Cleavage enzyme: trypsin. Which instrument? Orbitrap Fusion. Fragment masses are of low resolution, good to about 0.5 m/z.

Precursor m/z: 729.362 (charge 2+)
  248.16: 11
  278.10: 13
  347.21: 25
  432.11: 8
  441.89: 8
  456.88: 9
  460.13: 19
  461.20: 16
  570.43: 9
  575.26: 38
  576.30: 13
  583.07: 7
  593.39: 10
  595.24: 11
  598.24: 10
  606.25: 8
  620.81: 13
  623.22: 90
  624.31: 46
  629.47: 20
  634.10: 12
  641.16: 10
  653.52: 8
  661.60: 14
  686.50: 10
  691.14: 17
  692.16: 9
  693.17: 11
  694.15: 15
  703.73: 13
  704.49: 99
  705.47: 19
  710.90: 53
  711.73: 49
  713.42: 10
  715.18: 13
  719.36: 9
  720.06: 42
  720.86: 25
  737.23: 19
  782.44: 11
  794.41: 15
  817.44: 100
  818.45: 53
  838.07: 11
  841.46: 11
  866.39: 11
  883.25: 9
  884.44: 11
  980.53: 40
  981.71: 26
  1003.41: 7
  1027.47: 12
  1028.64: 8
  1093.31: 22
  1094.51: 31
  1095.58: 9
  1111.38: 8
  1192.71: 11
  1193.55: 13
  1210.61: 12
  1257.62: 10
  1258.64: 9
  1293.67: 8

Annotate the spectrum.
y2	248.16
y3	347.21
b4-H2O	460.13
y5	575.26
y5 13C	576.30
b5-H2O	623.22
b5-H2O 13C	624.31
y10 2+	629.47
b5	641.16
y6	704.49
y6 13C	705.47
p-H2O 2+	720.06
b6-NH3	737.23
y7	817.44
y7 13C	818.45
b7-NH3	866.39
b7	883.25
y8	980.53
y8 13C	981.71
y9	1094.51
y9 13C	1095.58
b9	1111.38
b10-NH3	1193.55
b10	1210.61
y10	1257.62
y10 13C	1258.64
b11-H2O	1293.67

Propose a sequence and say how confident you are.
EAYNYIEDIVTK
Conf.: very strong

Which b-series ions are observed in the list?
b5, b7, b9 and b10.